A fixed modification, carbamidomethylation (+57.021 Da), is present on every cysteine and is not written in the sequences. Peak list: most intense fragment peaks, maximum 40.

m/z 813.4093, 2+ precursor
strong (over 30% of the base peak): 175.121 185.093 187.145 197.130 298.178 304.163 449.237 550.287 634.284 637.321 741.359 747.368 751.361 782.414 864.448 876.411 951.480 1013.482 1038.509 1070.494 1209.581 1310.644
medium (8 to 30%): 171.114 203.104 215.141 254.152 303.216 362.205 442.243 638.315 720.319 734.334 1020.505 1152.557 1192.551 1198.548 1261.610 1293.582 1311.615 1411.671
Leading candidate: LTTTGNSSLNSTSNTK [99%]
Modifications: none; Chemical formula: C64H112N20O29; Calculated mass: 1624.7904 Da; Protein: Zinc finger RNA-binding protein (ZFR, Q96KR1); Measured neutral mass: 1624.804 Da
Peak labels: 362.205 is y3, 449.237 is y4, 550.287 is y5, 637.321 is y6, 751.361 is y7, 864.448 is y8, 951.480 is y9, 1038.509 is y10, 1152.557 is y11, 1209.581 is y12, 1310.644 is y13, 1411.671 is y14, 215.141 is b2, 734.334 is y7-NH3, 1020.505 is y10-H2O, 1192.551 is y12-NH3, 1293.582 is y13-NH3, 197.130 is b2-H2O, 298.178 is b3-H2O, 187.145 is a2, 185.093 is internal TT-H2O, 203.104 is internal TT

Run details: Sample from Homo sapiens. Experimental condition: extract: multiplexed inhibitor bead enrichment, on-bead trypsin digestion; method: Q Exactive LC-MS/MS. Ions fragmented via HCD.